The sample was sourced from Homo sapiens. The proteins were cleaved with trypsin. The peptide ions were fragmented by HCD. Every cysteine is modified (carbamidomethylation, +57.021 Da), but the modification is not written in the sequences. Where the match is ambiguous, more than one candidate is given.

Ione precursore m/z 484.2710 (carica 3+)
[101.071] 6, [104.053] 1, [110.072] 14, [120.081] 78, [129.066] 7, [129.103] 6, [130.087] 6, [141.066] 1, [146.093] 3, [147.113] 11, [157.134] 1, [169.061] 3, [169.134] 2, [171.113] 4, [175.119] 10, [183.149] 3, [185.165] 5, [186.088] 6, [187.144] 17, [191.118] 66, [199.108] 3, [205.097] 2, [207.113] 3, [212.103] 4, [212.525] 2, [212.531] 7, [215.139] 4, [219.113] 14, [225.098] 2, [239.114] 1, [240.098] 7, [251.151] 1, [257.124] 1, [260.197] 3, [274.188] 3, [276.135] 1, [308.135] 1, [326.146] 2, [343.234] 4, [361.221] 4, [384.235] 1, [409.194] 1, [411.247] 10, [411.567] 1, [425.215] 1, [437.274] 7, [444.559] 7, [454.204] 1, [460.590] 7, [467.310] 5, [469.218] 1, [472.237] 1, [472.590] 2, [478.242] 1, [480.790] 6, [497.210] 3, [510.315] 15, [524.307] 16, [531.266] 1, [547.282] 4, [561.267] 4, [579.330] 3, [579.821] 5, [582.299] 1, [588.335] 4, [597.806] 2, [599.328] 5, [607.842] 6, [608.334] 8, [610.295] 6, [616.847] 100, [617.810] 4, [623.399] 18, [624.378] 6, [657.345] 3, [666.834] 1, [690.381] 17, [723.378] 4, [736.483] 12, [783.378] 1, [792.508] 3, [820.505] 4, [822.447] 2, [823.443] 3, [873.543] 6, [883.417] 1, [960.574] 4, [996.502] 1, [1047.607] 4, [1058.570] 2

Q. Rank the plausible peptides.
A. AFGQSSHLIVHVR (very high)

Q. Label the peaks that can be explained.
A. 101.071 (imm(Q)) | 110.072 (imm(H)) | 120.081 (imm(F)) | 175.119 (y1) | 186.088 (internal-GQ) | 191.118 (a2) | 205.097 (internal-FG) | 219.113 (b2) | 225.098 (internal-SH) | 251.151 (internal-HL) | 274.188 (y2) | 276.135 (b3) | 411.247 (y3) | 411.567 (y11(3+)) | 425.215 (internal-SSHL) | 437.274 (y7(2+)) | 460.590 (y12(3+)) | 480.790 (y8(2+)) | 510.315 (y4) | 524.307 (y9(2+)) | 579.330 (y10-H2O(2+)) | 579.821 (y10-NH3(2+)) | 588.335 (y10(2+)) | 607.842 (y11-H2O(2+)) | 608.334 (y11-NH3(2+)) | 616.847 (y11(2+)) | 623.399 (y5) | 690.381 (y12(2+)) | 736.483 (y6) | 873.543 (y7) | 960.574 (y8) | 1047.607 (y9)